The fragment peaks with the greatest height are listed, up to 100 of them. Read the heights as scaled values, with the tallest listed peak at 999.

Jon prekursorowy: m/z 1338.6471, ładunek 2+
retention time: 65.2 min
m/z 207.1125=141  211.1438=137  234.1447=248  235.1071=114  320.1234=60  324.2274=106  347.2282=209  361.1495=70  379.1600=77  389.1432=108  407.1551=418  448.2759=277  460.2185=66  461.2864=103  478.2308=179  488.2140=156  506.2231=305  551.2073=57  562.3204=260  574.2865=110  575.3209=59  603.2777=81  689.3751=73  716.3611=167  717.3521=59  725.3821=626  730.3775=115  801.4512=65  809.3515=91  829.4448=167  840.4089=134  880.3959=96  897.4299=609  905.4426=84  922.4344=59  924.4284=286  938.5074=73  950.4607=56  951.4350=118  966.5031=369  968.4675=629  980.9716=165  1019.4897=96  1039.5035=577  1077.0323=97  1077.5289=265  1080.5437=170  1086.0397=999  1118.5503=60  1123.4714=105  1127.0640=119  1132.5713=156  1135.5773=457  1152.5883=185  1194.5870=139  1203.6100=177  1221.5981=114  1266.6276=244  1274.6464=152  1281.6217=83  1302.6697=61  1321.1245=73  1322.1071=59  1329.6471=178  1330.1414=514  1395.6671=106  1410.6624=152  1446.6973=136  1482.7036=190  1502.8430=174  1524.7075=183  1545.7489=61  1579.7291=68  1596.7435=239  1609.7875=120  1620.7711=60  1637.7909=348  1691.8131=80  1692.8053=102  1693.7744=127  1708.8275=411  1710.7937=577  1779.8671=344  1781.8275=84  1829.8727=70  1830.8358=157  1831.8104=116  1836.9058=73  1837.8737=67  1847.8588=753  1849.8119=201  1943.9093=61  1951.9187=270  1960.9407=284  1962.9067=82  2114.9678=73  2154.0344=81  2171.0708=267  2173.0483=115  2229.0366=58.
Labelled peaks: y20^2 1086.04; y17 1847.86; y9 968.47; y6 725.38; y8 897.43; y10 1039.50; y16 1710.79; parent-NH3^2 1330.14; y21^2 1135.58; b4 407.16; b16 1708.83; b9 966.50; b15 1637.79; b17 1779.87; b5 506.22; y17^2 924.43; y18 1960.94; y4 448.28; b19 1951.92; y20 2171.07; y20-NH3^2 1077.53; y5 562.32; y2 234.14; y12 1266.63; y15 1596.74; y3 347.23; y14 1482.70; y11 1152.59; b14 1524.71; a5 478.23; parent-H2O^2 1329.65; b10 1080.54; b7 716.36; b8 829.44; y18^2 980.97; y17-NH3 1830.84; b5-H2O 488.21; b13 1410.66; a2 207.11; b11 1194.59; int(PI) 211.14; y7 840.41; y16-NH3 1693.77; a15 1609.79; y21-NH3^2 1127.06; y9-NH3 951.44; y23^2 1221.60; b2 235.11; b4-H2O 389.14; y13 1395.67; int(PII) 324.23; int(PIIH) 461.29; b16-NH3 iso1 1692.81; y20-H2O^2 1077.03; y8-NH3 880.40; b12 1281.62; b6 603.28; y20-NH3 2154.03; b16-NH3 1691.81; a4 379.16; a9 938.51; b20 2114.97; int(PIIHNN) 689.38; y15-NH3 1579.73; a8 801.45; y18-NH3 1943.91; int(FGD) 320.12; b15-NH3 1620.77; b21 2229.04; y9-H2O 950.46
Top candidate: SFGDVPIIHNNSENLAAGDYNTLSK (99%)
PTMs: none; Elemental formula: C116H178N32O41; Precursor error: -1.1 ppm; Share of listed intensity explained: 85%; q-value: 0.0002; Protein match: Putative lipoprotein (PBR_0364, D8DY15); Protein's organism: Segatella baroniae; Precursor neutral mass: 2675.280 Da; Order not shown by the fragments: S1-F2, G3-D4, S24-K25

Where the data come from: Sample origin: Segatella baroniae B14. Prevotella bryantii B14 was grown anaerobically with or without monensin (ethanol vehicle control) and sampled over 72 h for label-free proteomics. The design compares monensin-treated and control cultures across time points, with triplicate cultures. The sample: strain: B14; material: cells; medium: M2-B. For digestion, trypsin was used. MS/MS on Q Exactive HF, fragmentation by HCD.